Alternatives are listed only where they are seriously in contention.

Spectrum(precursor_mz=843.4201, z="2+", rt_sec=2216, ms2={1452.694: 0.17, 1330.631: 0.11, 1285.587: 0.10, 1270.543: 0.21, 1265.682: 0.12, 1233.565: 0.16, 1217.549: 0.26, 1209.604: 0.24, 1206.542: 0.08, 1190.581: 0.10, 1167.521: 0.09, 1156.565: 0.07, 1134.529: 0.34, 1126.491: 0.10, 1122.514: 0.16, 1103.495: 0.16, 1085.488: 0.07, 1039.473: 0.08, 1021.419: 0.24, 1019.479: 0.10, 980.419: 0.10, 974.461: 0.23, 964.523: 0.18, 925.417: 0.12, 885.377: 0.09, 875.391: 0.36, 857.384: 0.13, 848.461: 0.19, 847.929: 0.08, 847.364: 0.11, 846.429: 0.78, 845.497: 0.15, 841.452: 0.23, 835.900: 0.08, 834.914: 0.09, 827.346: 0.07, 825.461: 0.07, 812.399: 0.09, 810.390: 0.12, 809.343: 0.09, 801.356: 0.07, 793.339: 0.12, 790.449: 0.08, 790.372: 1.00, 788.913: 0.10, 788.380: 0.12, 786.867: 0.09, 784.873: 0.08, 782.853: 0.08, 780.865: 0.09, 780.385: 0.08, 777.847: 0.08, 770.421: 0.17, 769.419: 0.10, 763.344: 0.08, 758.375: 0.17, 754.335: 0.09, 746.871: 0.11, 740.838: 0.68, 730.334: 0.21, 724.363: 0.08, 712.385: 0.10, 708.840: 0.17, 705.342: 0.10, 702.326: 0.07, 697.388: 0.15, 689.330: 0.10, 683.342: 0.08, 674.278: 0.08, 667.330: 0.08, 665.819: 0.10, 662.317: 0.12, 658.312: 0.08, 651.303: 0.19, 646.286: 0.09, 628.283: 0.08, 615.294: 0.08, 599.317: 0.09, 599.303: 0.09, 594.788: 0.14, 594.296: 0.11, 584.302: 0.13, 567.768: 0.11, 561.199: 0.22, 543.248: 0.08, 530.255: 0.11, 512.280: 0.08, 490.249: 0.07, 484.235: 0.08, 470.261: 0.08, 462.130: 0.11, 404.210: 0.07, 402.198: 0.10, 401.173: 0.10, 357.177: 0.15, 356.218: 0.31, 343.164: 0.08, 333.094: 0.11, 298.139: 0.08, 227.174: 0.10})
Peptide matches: {"LLELNEVSM[+15.9949]EDHIK": 0.99}
Molecular formula: C72H120N18O26S | Precursor error: -5.1 ppm | Residues the ladder does not order: S8-E10, D11-K14
Assigned peaks:
m/z 227.174: b(2)
m/z 356.218: b(3)
m/z 512.280: y(4)
m/z 543.248: y(9)-H2O^2
m/z 665.819: y(11)^2
m/z 712.385: b(6)
m/z 724.363: y(6)-CH4SO
m/z 730.334: y(12)^2
m/z 786.867: y(13)^2
m/z 834.914: parent-NH3^2
m/z 857.384: y(7)-H2O
m/z 875.391: y(7)
m/z 974.461: y(8)
m/z 1085.488: y(9)-H2O
m/z 1103.495: y(9)
m/z 1156.565: b(10)-H2O
m/z 1217.549: y(10)
m/z 1330.631: y(11)

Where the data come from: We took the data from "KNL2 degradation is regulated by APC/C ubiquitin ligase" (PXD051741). Sample species: Arabidopsis thaliana. Recorded for this sample: extract: IgG bead affinity purification, in-gel tryptic digest. Enzymatic digestion was performed using trypsin. MS used: maXis.